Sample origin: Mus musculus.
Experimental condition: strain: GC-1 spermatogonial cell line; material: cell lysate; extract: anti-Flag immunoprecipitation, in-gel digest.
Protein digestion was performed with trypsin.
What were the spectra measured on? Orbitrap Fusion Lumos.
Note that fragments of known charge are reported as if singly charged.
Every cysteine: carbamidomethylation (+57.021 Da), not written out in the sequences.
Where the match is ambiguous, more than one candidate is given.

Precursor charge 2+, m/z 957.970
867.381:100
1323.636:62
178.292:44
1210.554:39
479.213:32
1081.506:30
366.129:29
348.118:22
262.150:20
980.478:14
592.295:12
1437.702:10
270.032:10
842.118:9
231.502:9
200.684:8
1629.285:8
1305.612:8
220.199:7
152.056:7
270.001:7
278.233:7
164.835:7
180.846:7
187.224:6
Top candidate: DSYLILETLPTEYDSR [near certain, 99%]
Elemental formula: C85H131N19O31
Theoretical neutral mass: 1913.9258 Da
Matched intensity: 67%
Backbone bonds with an ion: 7 of 15
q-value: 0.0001
Organism: Mus musculus
Precursor neutral mass: 1913.925 Da
Interpreted peaks: 262.150 y2, 348.118 b3-H2O, 366.129 b3, 479.213 b4, 592.295 b5, 867.381 y7, 1081.506 y9, 1210.554 y10, 1323.636 y11